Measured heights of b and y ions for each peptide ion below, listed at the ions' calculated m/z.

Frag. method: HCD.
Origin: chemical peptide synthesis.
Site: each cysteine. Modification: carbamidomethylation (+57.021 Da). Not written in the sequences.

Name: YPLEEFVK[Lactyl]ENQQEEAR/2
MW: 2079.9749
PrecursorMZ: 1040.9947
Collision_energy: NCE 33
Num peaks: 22
175.119 39 y1
246.156 22 y2
261.123 44 b2
374.207 9 b3
375.199 18 y3
503.250 20 b4
504.241 16 y4
604.298 14 b9++
632.293 23 b5
632.300 23 y5
661.319 9 b10++
760.358 13 y6
779.361 8 b6
874.401 40 y7
1003.444 60 y8
1203.560 100 y9
1302.628 62 y10
1449.690 53 b11
1449.697 53 y11
1578.739 34 y12
1707.782 19 y13
1820.866 14 y14

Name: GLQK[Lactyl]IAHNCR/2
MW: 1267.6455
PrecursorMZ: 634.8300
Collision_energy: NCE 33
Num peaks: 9
171.113 45 b2
175.119 18 y1
299.171 73 b3
385.690 3 y6++
499.287 100 b4
612.372 12 b5
683.409 8 b6
820.468 12 b7
934.510 8 b8

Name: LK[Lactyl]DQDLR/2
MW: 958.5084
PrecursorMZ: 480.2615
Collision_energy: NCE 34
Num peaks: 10
175.119 76 y1
288.203 88 y2
314.207 12 b2
403.230 7 y3
423.719 5 y6++
429.234 4 b3
531.289 29 y4
646.315 100 y5
672.320 2 b5
846.432 64 y6

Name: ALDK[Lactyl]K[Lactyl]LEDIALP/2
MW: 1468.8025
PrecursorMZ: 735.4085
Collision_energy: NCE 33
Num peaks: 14
116.071 100 y1
185.128 7 b2
229.155 27 y2
300.155 9 b3
407.239 7 b6++
471.761 8 b7++
500.271 22 b4
529.274 20 b8++
700.388 53 b5
813.472 36 b6
942.514 27 b7
1057.541 93 b8
1170.625 11 b9
1241.662 11 b10

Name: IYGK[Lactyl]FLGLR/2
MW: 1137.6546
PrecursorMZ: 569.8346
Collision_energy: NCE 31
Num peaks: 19
175.119 16 y1
277.155 14 b2
288.203 3 y2
334.176 3 b3
341.184 1 b5++
345.224 16 y3
397.726 1 b6++
403.250 5 y6++
431.761 1 y7++
458.309 11 y4
513.293 9 y8++
534.292 5 b4
605.377 35 y5
681.361 3 b5
794.445 1 b6
805.493 10 y6
851.466 1 b7
862.515 100 y7
1025.578 37 y8